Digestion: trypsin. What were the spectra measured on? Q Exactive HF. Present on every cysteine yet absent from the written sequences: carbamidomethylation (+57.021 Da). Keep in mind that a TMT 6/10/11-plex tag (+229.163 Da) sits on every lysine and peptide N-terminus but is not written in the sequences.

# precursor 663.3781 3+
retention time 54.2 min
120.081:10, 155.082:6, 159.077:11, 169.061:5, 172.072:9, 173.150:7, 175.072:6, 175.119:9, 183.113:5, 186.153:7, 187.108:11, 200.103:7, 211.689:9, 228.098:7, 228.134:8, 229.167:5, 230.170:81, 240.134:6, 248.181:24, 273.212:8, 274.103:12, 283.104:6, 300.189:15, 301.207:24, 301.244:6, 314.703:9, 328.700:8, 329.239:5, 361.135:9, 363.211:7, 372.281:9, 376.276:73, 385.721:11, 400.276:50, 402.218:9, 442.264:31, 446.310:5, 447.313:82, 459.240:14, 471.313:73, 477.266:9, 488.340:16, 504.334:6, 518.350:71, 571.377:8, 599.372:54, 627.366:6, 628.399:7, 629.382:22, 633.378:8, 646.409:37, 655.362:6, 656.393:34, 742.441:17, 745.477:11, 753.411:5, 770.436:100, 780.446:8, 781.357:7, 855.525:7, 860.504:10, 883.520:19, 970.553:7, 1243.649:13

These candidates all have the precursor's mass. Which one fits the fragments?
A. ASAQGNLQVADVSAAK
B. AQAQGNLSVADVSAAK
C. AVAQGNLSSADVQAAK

Which one? C, AVAQGNLSSADVQAAK. Per candidate, the matched b and y ions number 4 for A, 5 for B and 15 for C.

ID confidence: 99%
Explained peaks: 159.077 [int. SA]; 172.072 [int. GN]; 175.072 [int. SS]; 200.103 [int. AQ]; 228.134 [int. NL]; 230.170 [cleaved tag]; 273.212 [a1]; 274.103 [int. SAD]; 301.207 [b1]; 361.135 [int. SSAD]; 372.281 [a2]; 376.276 [y1]; 400.276 [b2]; 447.313 [y2]; 471.313 [b3]; 518.350 [y3]; 571.377 [a4]; 599.372 [b4]; 628.399 [y4-H2O]; 629.382 [y4-NH3]; 646.409 [y4]; 656.393 [b5]; 742.441 [a6]; 745.477 [y5]; 753.411 [b6-NH3]; 770.436 [b6]; 855.525 [a7]; 860.504 [y6]; 883.520 [b7]; 970.553 [b8]; 1243.649 [b11]